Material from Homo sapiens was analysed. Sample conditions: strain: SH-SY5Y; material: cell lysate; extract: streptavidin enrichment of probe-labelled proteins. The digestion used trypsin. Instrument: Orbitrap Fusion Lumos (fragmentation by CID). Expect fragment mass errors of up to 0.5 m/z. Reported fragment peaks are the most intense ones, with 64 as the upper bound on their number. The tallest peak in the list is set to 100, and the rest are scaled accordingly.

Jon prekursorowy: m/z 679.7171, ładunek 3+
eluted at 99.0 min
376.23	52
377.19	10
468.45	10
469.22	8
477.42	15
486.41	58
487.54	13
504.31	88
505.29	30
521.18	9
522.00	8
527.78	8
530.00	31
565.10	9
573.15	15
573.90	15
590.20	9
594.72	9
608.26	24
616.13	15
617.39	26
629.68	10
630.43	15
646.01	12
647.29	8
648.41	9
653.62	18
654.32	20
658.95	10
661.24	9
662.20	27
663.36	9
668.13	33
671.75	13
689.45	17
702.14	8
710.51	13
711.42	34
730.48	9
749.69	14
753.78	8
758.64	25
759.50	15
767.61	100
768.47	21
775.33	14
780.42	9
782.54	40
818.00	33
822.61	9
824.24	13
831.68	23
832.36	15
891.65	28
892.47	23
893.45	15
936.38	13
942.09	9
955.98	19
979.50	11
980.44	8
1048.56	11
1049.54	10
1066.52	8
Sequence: ANIVHLMLSSPEQIQK[TMT6plex]
Conf.: firm, 99%
Alternative assignments: none in contention
Modifications: a TMT 6/10/11-plex tag on K16 | Elemental formula: C87[13C]4H154N23[15N]O26S | Calculated monoisotopic mass: 2036.1291 Da | Intensity explained: 38% | Bonds covered: 7 of 15 | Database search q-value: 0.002 | Protein match: Exportin-2 (CSE1L, P55060) | Protein's organism: Homo sapiens | Neutral mass: 2036.129 Da
Annotation:
m/z 376.23: y1+
m/z 377.19: y1+ M+1
m/z 486.41: y6++ or y2-H2O+
m/z 504.31: y2+
m/z 505.29: y2+ M+1
m/z 530.00: y7++
m/z 617.39: y3+
m/z 647.29: b12++
m/z 648.41: b6+
m/z 767.61: b14++
m/z 831.68: b15++
m/z 979.50: b9+
m/z 980.44: b9+ M+1
m/z 1066.52: b10+